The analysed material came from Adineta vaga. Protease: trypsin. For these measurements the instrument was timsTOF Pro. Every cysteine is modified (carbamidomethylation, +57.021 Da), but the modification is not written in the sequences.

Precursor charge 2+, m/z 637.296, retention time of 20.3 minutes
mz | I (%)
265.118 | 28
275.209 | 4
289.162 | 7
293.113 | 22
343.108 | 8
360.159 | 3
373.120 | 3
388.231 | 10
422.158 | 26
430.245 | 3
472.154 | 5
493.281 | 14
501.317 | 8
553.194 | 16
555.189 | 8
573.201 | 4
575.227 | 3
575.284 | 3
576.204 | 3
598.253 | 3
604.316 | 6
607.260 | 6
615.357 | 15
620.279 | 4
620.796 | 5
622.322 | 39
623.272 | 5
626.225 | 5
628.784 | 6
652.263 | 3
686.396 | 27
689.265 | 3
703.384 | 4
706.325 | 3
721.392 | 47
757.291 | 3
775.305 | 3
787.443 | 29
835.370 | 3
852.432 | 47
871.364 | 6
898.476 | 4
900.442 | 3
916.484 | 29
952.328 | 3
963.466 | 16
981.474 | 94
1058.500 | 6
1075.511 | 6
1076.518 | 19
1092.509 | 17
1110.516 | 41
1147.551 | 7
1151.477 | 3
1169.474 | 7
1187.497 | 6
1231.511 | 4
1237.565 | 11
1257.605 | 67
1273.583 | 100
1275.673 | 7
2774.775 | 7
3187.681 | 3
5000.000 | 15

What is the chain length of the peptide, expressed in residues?
The peptide has 10 residues.

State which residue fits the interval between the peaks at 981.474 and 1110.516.
Observed difference: 129.042. Matching residue: glutamate (E). Residue mass: 129.043.

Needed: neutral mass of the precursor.
1272.577 Da, where the mass equals 2 times (m/z − 1.00728).

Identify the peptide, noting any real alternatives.
YEEMVESMKK
Posterior probability: 0.99

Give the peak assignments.
a2 (265.118); y2 (275.209); b2 (293.113); internal EMV (360.159); b3 (422.158); y4 (493.281); b4 (553.194); y5-H2O (604.316); y5 (622.322); parent-NH3^2 (628.784); b5 (652.263); y6-H2O (703.384); y6 (721.392); y7 (852.432); y8-H2O (963.466); y8 (981.474); y9-H2O (1092.509); y9 (1110.516); parent (1273.583)